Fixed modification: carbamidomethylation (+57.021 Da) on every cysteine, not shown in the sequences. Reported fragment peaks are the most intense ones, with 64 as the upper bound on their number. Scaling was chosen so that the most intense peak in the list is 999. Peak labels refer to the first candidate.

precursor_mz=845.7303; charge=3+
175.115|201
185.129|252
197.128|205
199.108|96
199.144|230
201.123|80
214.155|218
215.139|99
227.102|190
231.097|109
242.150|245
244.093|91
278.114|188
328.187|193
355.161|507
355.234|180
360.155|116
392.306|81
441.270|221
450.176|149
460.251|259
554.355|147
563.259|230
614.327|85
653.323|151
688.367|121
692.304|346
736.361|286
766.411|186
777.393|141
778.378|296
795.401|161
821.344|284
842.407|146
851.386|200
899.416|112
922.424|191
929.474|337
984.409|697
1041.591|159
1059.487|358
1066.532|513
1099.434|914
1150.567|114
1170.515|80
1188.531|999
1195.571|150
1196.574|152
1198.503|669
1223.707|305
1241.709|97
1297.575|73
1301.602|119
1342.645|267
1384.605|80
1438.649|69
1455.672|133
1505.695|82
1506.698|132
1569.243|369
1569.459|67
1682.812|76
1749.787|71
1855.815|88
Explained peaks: y8+ at 1066.53; y7+ at 929.47; y10+ at 1342.65; b2+ at 185.13; y6+ at 766.41; y9+ isotope at 1196.57; y5+ at 653.32; y9+ at 1195.57; y11+ isotope at 1506.70; y11+ at 1505.70
Candidate: ALITEMQDQYFEHYLSEVYR
Estimated confidence: very likely
PTMs: none
Chemical formula: C115H167N27O36S
Bonds covered: 8 of 19
Precursor neutral mass: 2534.169 Da

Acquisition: organism=Schistosoma mansoni. Sample details: material: esophageal fragment; time: adult, 45 days after mouse infection. Digestion enzyme: trypsin.